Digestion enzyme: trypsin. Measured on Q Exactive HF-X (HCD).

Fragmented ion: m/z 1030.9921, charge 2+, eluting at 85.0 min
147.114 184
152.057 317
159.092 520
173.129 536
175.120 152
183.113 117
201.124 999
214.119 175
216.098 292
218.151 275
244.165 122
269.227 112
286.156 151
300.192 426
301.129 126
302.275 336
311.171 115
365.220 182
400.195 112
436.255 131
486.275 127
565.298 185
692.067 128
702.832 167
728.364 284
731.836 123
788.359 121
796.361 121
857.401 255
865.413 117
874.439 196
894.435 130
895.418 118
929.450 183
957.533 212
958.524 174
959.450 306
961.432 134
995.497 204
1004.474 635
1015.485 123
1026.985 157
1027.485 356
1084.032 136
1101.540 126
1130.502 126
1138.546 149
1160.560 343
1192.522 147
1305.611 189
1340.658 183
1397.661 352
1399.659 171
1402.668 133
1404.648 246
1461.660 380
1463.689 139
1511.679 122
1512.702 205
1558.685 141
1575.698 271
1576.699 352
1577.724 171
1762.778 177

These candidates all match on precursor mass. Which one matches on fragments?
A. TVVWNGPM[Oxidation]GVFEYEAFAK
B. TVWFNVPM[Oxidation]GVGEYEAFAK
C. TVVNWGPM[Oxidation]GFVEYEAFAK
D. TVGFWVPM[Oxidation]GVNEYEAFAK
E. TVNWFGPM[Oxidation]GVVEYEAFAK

Answer: A, TVVWNGPM[Oxidation]GVFEYEAFAK. In terms of matched b and y ions, the counts are 17 for A, 8 for B, 13 for C, 8 for D and 8 for E.

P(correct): 99%
Marked peaks: 147.114 is y1, 218.151 is y2, 365.220 is y3, 436.255 is y4, 565.298 is y5, 728.364 is y6, 857.401 is y7, 1004.474 is y8, 1160.560 is y10, 1404.648 is y12, 702.832 is y12 2+, 1461.660 is y13, 1575.698 is y14, 788.359 is y14 2+, 201.124 is b2, 300.192 is b3, 486.275 is b4, 1340.658 is y12-CH4SO, 1558.685 is y14-NH3, 183.113 is b2-H2O, 173.129 is a2, 286.156 is int(VW), 301.129 is int(WN), 400.195 is int(VWN), 159.092 is immonium W, 1576.699 is y14 iso1